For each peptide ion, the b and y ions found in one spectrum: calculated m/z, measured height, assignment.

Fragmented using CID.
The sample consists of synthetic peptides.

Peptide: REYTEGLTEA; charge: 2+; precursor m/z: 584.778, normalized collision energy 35
- m/z 219.098, Int. 9 <y2+>
- m/z 286.151, Int. 2 <b2+>
- m/z 320.145, Int. 33 <y3+>
- m/z 340.156, Int. 1 <b5++>
- m/z 425.209, Int. 21 <b7++>
- m/z 433.229, Int. 2 <y4+>
- m/z 449.214, Int. 9 <b3+>
- m/z 475.733, Int. 27 <b8++>
- m/z 490.251, Int. 8 <y5+>
- m/z 540.254, Int. 57 <b9++>
- m/z 550.262, Int. 9 <b4+>
- m/z 619.293, Int. 5 <y6+>
- m/z 679.305, Int. 21 <b5+>
- m/z 720.341, Int. 4 <y7+>
- m/z 736.326, Int. 10 <b6+>
- m/z 849.410, Int. 100 <b7+>
- m/z 883.404, Int. 1 <y8+>
- m/z 950.458, Int. 61 <b8+>
- m/z 1012.447, Int. 1 <y9+>
- m/z 1079.500, Int. 2 <b9+>

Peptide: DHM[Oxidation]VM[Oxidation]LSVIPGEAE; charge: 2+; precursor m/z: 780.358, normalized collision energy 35
- m/z 219.098, Int. 1 <y2+>
- m/z 253.093, Int. 1 <b2+>
- m/z 348.140, Int. 1 <y3+>
- m/z 400.129, Int. 1 <b3+>
- m/z 405.162, Int. 1 <y4+>
- m/z 473.212, Int. 1 <b8++>
- m/z 499.197, Int. 1 <b4+>
- m/z 502.214, Int. 87 <y5+>
- m/z 529.754, Int. 1 <b9++>
- m/z 578.280, Int. 1 <b10++>
- m/z 606.791, Int. 1 <b11++>
- m/z 615.298, Int. 18 <y6+>
- m/z 646.232, Int. 1 <b5+>
- m/z 671.312, Int. 5 <b12++>
- m/z 706.831, Int. 9 <b13++>
- m/z 714.367, Int. 2 <y7+>
- m/z 722.844, Int. 2 <y13++>
- m/z 759.316, Int. 3 <b6+>
- m/z 801.399, Int. 2 <y8+>
- m/z 846.348, Int. 1 <b7+>
- m/z 914.483, Int. 1 <y9+>
- m/z 945.417, Int. 12 <b8+>
- m/z 1058.501, Int. 100 <b9+>
- m/z 1061.518, Int. 2 <y10+>
- m/z 1155.554, Int. 1 <b10+>
- m/z 1160.587, Int. 1 <y11+>
- m/z 1212.575, Int. 1 <b11+>
- m/z 1307.622, Int. 1 <y12+>
- m/z 1341.618, Int. 2 <b12+>
- m/z 1412.655, Int. 1 <b13+>

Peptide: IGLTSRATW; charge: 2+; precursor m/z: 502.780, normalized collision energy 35
- m/z 171.113, Int. 9 <b2+>
- m/z 205.097, Int. 42 <y1+>
- m/z 284.197, Int. 16 <b3+>
- m/z 306.145, Int. 15 <y2+>
- m/z 361.185, Int. 2 <y6++>
- m/z 377.182, Int. 4 <y3+>
- m/z 385.245, Int. 16 <b4+>
- m/z 400.735, Int. 8 <b8++>
- m/z 417.727, Int. 33 <y7++>
- m/z 446.238, Int. 8 <y8++>
- m/z 472.277, Int. 8 <b5+>
- m/z 533.283, Int. 13 <y4+>
- m/z 620.315, Int. 50 <y5+>
- m/z 628.378, Int. 12 <b6+>
- m/z 699.415, Int. 21 <b7+>
- m/z 721.363, Int. 75 <y6+>
- m/z 800.462, Int. 100 <b8+>
- m/z 834.447, Int. 23 <y7+>
- m/z 891.468, Int. 29 <y8+>

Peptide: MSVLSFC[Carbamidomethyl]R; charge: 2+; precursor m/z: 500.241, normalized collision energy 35
- m/z 175.119, Int. 2 <y1+>
- m/z 219.080, Int. 12 <b2+>
- m/z 285.129, Int. 1 <y4++>
- m/z 318.148, Int. 26 <b3+>
- m/z 335.150, Int. 7 <y2+>
- m/z 341.671, Int. 1 <y5++>
- m/z 391.205, Int. 9 <y6++>
- m/z 431.232, Int. 29 <b4+>
- m/z 434.721, Int. 2 <y7++>
- m/z 482.218, Int. 42 <y3+>
- m/z 518.264, Int. 6 <b5+>
- m/z 569.250, Int. 100 <y4+>
- m/z 665.333, Int. 2 <b6+>
- m/z 682.334, Int. 78 <y5+>
- m/z 781.403, Int. 41 <y6+>
- m/z 825.363, Int. 2 <b7+>
- m/z 868.435, Int. 20 <y7+>

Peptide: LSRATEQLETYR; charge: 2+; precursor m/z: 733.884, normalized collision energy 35
- m/z 329.680, Int. 2 <b6++>
- m/z 338.182, Int. 7 <y2+>
- m/z 357.224, Int. 16 <b3+>
- m/z 405.211, Int. 1 <y6++>
- m/z 428.262, Int. 3 <b4+>
- m/z 439.230, Int. 64 <y3+>
- m/z 450.251, Int. 5 <b8++>
- m/z 520.256, Int. 1 <y8++>
- m/z 529.309, Int. 8 <b5+>
- m/z 565.296, Int. 5 <b10++>
- m/z 568.273, Int. 26 <y4+>
- m/z 633.826, Int. 13 <y10++>
- m/z 658.352, Int. 76 <b6+>
- m/z 677.341, Int. 14 <y11++>
- m/z 681.357, Int. 31 <y5+>
- m/z 786.410, Int. 17 <b7+>
- m/z 809.415, Int. 80 <y6+>
- m/z 899.495, Int. 18 <b8+>
- m/z 938.458, Int. 19 <y7+>
- m/z 1028.537, Int. 100 <b9+>
- m/z 1039.505, Int. 37 <y8+>
- m/z 1110.543, Int. 69 <y9+>
- m/z 1129.585, Int. 22 <b10+>
- m/z 1266.644, Int. 2 <y10+>
- m/z 1292.648, Int. 26 <b11+>

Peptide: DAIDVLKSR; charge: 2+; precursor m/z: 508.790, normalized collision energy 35
- m/z 175.119, Int. 4 <y1+>
- m/z 187.071, Int. 17 <b2+>
- m/z 252.169, Int. 1 <y4++>
- m/z 262.151, Int. 20 <y2+>
- m/z 300.155, Int. 13 <b3+>
- m/z 301.703, Int. 10 <y5++>
- m/z 359.216, Int. 31 <y6++>
- m/z 378.219, Int. 1 <b7++>
- m/z 390.246, Int. 42 <y3+>
- m/z 415.182, Int. 25 <b4+>
- m/z 415.758, Int. 91 <y7++>
- m/z 421.735, Int. 1 <b8++>
- m/z 451.277, Int. 72 <y8++>
- m/z 503.330, Int. 57 <y4+>
- m/z 514.251, Int. 7 <b5+>
- m/z 602.398, Int. 44 <y5+>
- m/z 627.335, Int. 7 <b6+>
- m/z 717.425, Int. 100 <y6+>
- m/z 755.430, Int. 1 <b7+>
- m/z 830.509, Int. 13 <y7+>
- m/z 842.462, Int. 3 <b8+>
- m/z 901.547, Int. 1 <y8+>

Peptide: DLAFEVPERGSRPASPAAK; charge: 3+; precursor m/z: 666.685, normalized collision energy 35
- m/z 218.150, Int. 2 <y2+>
- m/z 229.118, Int. 9 <b2+>
- m/z 237.140, Int. 1 <y5++>
- m/z 272.658, Int. 1 <y6++>
- m/z 289.187, Int. 1 <y3+>
- m/z 300.155, Int. 7 <b3+>
- m/z 321.184, Int. 1 <y7++>
- m/z 386.240, Int. 3 <y4+>
- m/z 399.235, Int. 1 <y8++>
- m/z 447.224, Int. 3 <b4+>
- m/z 471.262, Int. 1 <y10++>
- m/z 473.272, Int. 2 <y5+>
- m/z 529.269, Int. 2 <b9++>
- m/z 544.309, Int. 4 <y6+>
- m/z 549.312, Int. 24 <y11++>
- m/z 557.780, Int. 3 <b10++>
- m/z 576.266, Int. 5 <b5+>
- m/z 601.296, Int. 3 <b11++>
- m/z 641.362, Int. 7 <y7+>
- m/z 662.360, Int. 1 <y13++>
- m/z 675.335, Int. 3 <b6+>
- m/z 679.347, Int. 3 <b12++>
- m/z 711.894, Int. 28 <y14++>
- m/z 763.392, Int. 4 <b14++>
- m/z 772.388, Int. 1 <b7+>
- m/z 776.416, Int. 35 <y15++>
- m/z 797.463, Int. 2 <y8+>
- m/z 806.908, Int. 7 <b15++>
- m/z 849.950, Int. 74 <y16++>
- m/z 855.434, Int. 3 <b16++>
- m/z 885.468, Int. 100 <y17++>
- m/z 890.952, Int. 41 <b17++>
- m/z 901.430, Int. 4 <b8+>
- m/z 926.471, Int. 76 <b18++>
- m/z 941.516, Int. 2 <y10+>
- m/z 1057.531, Int. 1 <b9+>
- m/z 1097.617, Int. 1 <y11+>
- m/z 1114.553, Int. 1 <b10+>
- m/z 1201.585, Int. 1 <b11+>
- m/z 1357.686, Int. 1 <b12+>

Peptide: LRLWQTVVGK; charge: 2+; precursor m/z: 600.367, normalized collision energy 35
- m/z 204.134, Int. 33 <y2+>
- m/z 252.163, Int. 1 <y5++>
- m/z 270.192, Int. 6 <b2+>
- m/z 303.203, Int. 40 <y3+>
- m/z 316.192, Int. 1 <y6++>
- m/z 349.211, Int. 1 <b5++>
- m/z 383.277, Int. 3 <b3+>
- m/z 399.735, Int. 8 <b6++>
- m/z 402.271, Int. 7 <y4+>
- m/z 409.232, Int. 1 <y7++>
- m/z 449.269, Int. 5 <b7++>
- m/z 498.803, Int. 3 <b8++>
- m/z 503.319, Int. 14 <y5+>
- m/z 527.314, Int. 2 <b9++>
- m/z 543.825, Int. 3 <y9++>
- m/z 569.356, Int. 14 <b4+>
- m/z 631.377, Int. 5 <y6+>
- m/z 697.414, Int. 23 <b5+>
- m/z 798.462, Int. 24 <b6+>
- m/z 817.457, Int. 7 <y7+>
- m/z 897.531, Int. 81 <b7+>
- m/z 930.541, Int. 14 <y8+>
- m/z 996.599, Int. 100 <b8+>
- m/z 1053.620, Int. 31 <b9+>

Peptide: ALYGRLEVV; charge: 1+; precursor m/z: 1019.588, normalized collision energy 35
- m/z 348.192, Int. 1 <b3+>
- m/z 405.213, Int. 1 <b4+>
- m/z 459.281, Int. 1 <y4+>
- m/z 561.314, Int. 29 <b5+>
- m/z 615.382, Int. 2 <y5+>
- m/z 672.404, Int. 4 <y6+>
- m/z 674.398, Int. 8 <b6+>
- m/z 803.441, Int. 100 <b7+>
- m/z 835.467, Int. 6 <y7+>
- m/z 902.509, Int. 44 <b8+>
- m/z 948.551, Int. 2 <y8+>

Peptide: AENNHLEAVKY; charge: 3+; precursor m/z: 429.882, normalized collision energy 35
- m/z 182.081, Int. 3 <y1+>
- m/z 201.087, Int. 17 <b2+>
- m/z 205.126, Int. 1 <y3++>
- m/z 240.644, Int. 1 <y4++>
- m/z 283.620, Int. 1 <b5++>
- m/z 305.166, Int. 1 <y5++>
- m/z 310.176, Int. 4 <y2+>
- m/z 315.130, Int. 1 <b3+>
- m/z 340.162, Int. 2 <b6++>
- m/z 361.708, Int. 3 <y6++>
- m/z 404.683, Int. 3 <b7++>
- m/z 409.245, Int. 2 <y3+>
- m/z 430.237, Int. 1 <y7++>
- m/z 440.201, Int. 1 <b8++>
- m/z 480.282, Int. 7 <y4+>
- m/z 487.259, Int. 8 <y8++>
- m/z 489.736, Int. 1 <b9++>
- m/z 544.280, Int. 100 <y9++>
- m/z 553.783, Int. 1 <b10++>
- m/z 566.232, Int. 2 <b5+>
- m/z 608.801, Int. 10 <y10++>
- m/z 609.324, Int. 16 <y5+>
- m/z 679.316, Int. 1 <b6+>
- m/z 722.408, Int. 1 <y6+>
- m/z 808.358, Int. 1 <b7+>
- m/z 859.467, Int. 1 <y7+>
- m/z 879.396, Int. 1 <b8+>
- m/z 978.464, Int. 2 <b9+>